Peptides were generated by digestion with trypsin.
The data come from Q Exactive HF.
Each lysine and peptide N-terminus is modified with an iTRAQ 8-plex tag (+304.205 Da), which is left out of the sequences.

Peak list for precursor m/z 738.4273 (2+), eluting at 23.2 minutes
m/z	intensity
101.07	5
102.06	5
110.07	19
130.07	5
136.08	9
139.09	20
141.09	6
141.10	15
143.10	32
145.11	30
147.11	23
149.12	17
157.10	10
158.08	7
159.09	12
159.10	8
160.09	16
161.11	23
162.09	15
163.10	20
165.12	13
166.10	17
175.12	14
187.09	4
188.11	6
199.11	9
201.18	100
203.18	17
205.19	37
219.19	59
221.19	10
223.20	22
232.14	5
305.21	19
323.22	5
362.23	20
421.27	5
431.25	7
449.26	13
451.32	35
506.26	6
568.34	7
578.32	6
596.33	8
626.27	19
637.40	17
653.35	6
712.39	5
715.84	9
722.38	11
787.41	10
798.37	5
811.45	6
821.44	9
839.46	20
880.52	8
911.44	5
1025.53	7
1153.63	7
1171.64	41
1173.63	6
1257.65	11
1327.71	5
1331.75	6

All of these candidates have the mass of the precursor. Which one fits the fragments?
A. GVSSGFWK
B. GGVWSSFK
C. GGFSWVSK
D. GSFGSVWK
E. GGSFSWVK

D, GSFGSVWK.

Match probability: 0.99
Labelled peaks:
- immonium W, 159.09
- cleaved tag, 305.21
- b1, 362.23
- a2, 421.27
- b2-H2O, 431.25
- b2, 449.26
- y1, 451.32
- a3, 568.34
- b3-H2O, 578.32
- b3, 596.33
- y2, 637.40
- b4, 653.35
- b5-H2O, 722.38
- b6-H2O, 821.44
- b6, 839.46
- y5, 880.52
- b7, 1025.53